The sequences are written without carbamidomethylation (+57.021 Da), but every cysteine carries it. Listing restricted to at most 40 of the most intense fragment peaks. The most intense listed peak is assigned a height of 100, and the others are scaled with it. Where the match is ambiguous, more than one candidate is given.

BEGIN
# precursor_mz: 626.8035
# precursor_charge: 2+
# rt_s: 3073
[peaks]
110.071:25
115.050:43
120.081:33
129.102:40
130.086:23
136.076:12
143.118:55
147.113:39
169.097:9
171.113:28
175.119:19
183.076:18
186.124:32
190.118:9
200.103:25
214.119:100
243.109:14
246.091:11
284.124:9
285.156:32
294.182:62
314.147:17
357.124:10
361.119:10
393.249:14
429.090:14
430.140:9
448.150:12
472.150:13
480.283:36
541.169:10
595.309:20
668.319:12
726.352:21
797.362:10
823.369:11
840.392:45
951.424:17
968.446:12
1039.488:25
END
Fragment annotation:
y1 147.113
y2 294.182
y3 393.249
y4 480.283
y5 595.309
y6 726.352
y7 840.392
y8 968.446
y9 1039.488
b1 115.050
b2 214.119
b3 285.156
y1-H2O 129.102
y1-NH3 130.086
y7-NH3 823.369
y8-NH3 951.424
a2 186.124
VA-CO internal 143.118
VA internal 171.113
AQ internal 200.103
QN internal 243.109
NM internal 246.091
AQN internal 314.147
NMD internal 361.119
NMDS internal 448.150
F immonium 120.081
Call: [+43.0058]-AVAQNMDSVFK
P(correct): 0.99
Not ruled out: none
Modified residues: carbamylation on the N-terminus; Calculated mass: 1251.5918 Da; Precursor error: +0.5 ppm; Explained intensity: 81%; Cleavages seen: 10 of 10; From protein: Rho GTPase-activating protein 4 (ARHGAP4, P98171); Species: Homo sapiens; Measured neutral mass: 1251.592 Da; Stretches of unproven order: none

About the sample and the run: Sample source (organism): Homo sapiens. Conditions of this sample: clinical group: histologically normal; time: adult; material: CD4+ T cells; extract: basic reversed-phase peptide fractionation; method: basic reversed-phase fractionation, LTQ Orbitrap Velos; fraction: 06. Peptides were produced with trypsin as the protease. Fragmentation mode: HCD.